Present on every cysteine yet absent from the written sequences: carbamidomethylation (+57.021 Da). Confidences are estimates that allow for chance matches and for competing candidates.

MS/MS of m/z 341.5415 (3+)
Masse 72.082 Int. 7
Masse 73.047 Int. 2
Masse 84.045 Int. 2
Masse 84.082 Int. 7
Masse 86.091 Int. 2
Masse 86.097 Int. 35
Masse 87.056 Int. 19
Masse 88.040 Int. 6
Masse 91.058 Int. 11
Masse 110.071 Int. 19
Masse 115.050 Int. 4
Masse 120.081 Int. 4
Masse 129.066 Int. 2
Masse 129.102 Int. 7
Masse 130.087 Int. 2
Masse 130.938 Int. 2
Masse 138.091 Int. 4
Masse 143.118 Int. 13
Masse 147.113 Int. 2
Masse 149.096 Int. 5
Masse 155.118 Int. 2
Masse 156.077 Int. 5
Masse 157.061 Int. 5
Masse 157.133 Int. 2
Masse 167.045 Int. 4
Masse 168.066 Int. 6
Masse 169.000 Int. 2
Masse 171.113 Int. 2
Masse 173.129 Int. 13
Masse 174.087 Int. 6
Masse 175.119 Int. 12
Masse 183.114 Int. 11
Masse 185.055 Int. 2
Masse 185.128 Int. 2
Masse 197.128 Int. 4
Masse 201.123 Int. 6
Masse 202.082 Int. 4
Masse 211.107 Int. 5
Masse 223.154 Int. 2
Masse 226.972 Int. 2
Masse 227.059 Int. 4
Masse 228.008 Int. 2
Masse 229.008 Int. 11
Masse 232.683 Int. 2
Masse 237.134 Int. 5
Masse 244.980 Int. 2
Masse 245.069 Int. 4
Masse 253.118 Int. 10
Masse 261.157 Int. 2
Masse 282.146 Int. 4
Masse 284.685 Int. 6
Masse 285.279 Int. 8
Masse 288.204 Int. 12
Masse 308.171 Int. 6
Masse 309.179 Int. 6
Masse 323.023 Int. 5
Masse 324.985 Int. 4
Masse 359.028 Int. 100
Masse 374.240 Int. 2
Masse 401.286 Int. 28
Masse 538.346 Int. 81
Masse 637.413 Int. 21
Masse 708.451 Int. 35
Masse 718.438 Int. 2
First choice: NSIAVHIIR
P(correct): 99%
Formula: C45H79N15O12
Calculated monoisotopic mass: 1021.6033 Da
Mass error: -0.6 ppm
Intensity explained: 56%
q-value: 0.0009
Measured neutral mass: 1021.603 Da
Order taken from the database: N1-S2
Peak assignments: [(175.119, "y1"), (288.204, "y2"), (401.286, "y3"), (538.346, "y4"), (637.413, "y5"), (708.451, "y6"), (202.082, "b2"), (185.055, "b2-NH3"), (87.056, "a1"), (174.087, "a2"), (143.118, "int(AV-CO)"), (157.133, "int(IA-CO)"), (171.113, "int(AV)"), (173.129, "int(SI-CO)"), (183.114, "int(SI-H2O)"), (185.128, "int(IA)"), (201.123, "int(SI)"), (237.134, "int(VH)"), (308.171, "int(AVH)"), (72.082, "imm V"), (86.097, "imm L/I"), (110.071, "imm H")]

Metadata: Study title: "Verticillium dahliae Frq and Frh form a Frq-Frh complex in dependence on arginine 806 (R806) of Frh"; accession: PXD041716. This sample is of Verticillium dahliae JR2 origin. The sample: strain: JR2; material: mycelium; medium: simulated xylem medium; time: 2 days; extract: GFP pull-down eluate. The proteins were cleaved with trypsin. The mass spectrometer was Q Exactive HF. Fragment m/z values are singly charged equivalents where a charge could be assigned, and as recorded otherwise.